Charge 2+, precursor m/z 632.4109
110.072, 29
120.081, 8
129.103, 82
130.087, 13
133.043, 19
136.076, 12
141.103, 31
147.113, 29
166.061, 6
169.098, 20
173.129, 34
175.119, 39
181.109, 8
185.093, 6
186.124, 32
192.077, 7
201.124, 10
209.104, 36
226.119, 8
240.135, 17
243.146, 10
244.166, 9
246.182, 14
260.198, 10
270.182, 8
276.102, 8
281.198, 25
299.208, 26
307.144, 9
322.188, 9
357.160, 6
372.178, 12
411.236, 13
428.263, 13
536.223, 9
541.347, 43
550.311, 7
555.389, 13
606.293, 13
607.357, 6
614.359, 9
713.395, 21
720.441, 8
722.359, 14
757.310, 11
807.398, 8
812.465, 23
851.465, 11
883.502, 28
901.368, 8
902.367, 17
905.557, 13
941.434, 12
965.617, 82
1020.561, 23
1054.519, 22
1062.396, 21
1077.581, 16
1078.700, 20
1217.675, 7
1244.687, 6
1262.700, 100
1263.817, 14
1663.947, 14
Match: GKLPK[+57.0215]QPVIVK
Est. probability: 0.70
Close rivals: nothing close
Ions assigned: y1-H2O at 129.103, y1-NH3 at 130.087, y1 at 147.113, b2-NH3 at 169.098, b2 at 186.124, y2 at 246.182, b3-H2O at 281.198, b3 at 299.208, internal PK[+57.0215]Q at 411.236, y5 at 555.389, internal PK[+57.0215]QPV at 607.357, internal PK[+57.0215]QPVI at 720.441, b8 at 905.557, y8 at 965.617, y9 at 1078.700, prec at 1263.817

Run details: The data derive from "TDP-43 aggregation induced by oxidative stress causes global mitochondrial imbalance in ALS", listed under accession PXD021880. The analysed material came from Mus musculus. Cleaved with trypsin. Data acquired on Q Exactive HF. Multiply charged fragments may be listed at their singly charged m/z, since the data were charge-deconvoluted.